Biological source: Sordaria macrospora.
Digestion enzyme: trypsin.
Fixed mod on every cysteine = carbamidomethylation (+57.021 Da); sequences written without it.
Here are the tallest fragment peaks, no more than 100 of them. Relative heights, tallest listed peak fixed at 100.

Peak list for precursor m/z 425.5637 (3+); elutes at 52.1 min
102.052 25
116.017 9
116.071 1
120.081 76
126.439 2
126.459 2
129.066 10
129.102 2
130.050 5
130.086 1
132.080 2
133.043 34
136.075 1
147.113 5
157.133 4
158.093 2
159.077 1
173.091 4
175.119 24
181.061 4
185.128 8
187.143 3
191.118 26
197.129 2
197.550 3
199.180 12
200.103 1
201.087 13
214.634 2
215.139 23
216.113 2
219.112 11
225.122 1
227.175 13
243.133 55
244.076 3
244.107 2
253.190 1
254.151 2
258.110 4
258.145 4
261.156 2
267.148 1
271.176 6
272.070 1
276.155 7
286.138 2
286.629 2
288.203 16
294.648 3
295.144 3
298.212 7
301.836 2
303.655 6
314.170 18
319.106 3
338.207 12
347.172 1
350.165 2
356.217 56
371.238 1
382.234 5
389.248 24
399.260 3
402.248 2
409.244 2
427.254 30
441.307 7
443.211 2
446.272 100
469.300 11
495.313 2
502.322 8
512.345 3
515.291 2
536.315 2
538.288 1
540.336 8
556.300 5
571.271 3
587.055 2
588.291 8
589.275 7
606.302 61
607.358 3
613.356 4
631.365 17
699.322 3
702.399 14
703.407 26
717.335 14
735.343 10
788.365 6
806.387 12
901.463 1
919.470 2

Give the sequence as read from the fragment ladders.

The precursor m/z of 425.5637 at charge 3+ translates to a neutral mass of 1273.669 Da.

Starting from water plus a proton (19.018), the y series reads from the C-terminus:
y1 175.119: +156.101 = R
y2 288.203: +113.084 = L/I
y3 389.248: +101.045 = T
y4 446.272: +57.024 = G
y5 606.302: +160.030 = C(+57.02)
y6 735.343: +129.041 = E
y7 806.387: +71.044 = A
y8 919.470: +113.083 = L/I
Last y ion to whole peptide (MH+): 355.21 = an unassigned stretch

The b series goes from the N-terminus, and its starting value is a proton (1.007):
b2 243.133: +242.126 = a gap that may be E + L/I, or K + N (this step gives no order)
b3 356.217: +113.084 = L/I
b4 469.300: +113.083 = L/I
b5 540.336: +71.036 = A

These singly charged ions give only part of the sequence: [242.126]LLAECGTLR. L = Leu or Ile.

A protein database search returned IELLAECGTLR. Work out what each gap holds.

IE weighs 242.127, for the gap of 242.126.
Its calculated mass is 1273.670 Da, and the precursor gives 1273.669.

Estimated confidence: 0.99
Annotated peaks: y1 = 175.119 | y2 = 288.203 | y3 = 389.248 | y4 = 446.272 | y5 = 606.302 | y5^2+ = 303.655 | y6 = 735.343 | y7 = 806.387 | y8 = 919.470 | b2 = 243.133 | b3 = 356.217 | b4 = 469.300 | b5 = 540.336 | y1-NH3 = 158.093 | y2-NH3 = 271.176 | y3-H2O = 371.238 | y4-H2O^2+ = 214.634 | y5-H2O = 588.291 | y5-NH3 = 589.275 | y5-H2O^2+ = 294.648 | y5-NH3^2+ = 295.144 | y6-H2O = 717.335 | y7-H2O = 788.365 | y8-H2O = 901.463 | b2-H2O = 225.122 | b3-H2O = 338.207 | a2 = 215.139 | a4 = 441.307 | a5 = 512.345 | internal LA-CO = 157.133 | internal GT = 159.077 | internal AE-CO = 173.091 | internal LA = 185.128 | internal LL-CO = 199.180 | internal AE = 201.087 | internal LL = 227.175 | internal LLA = 298.212 | internal LAE = 314.170 | internal CGT = 319.106 | internal ELLA = 427.254 | immonium C(cam) = 133.043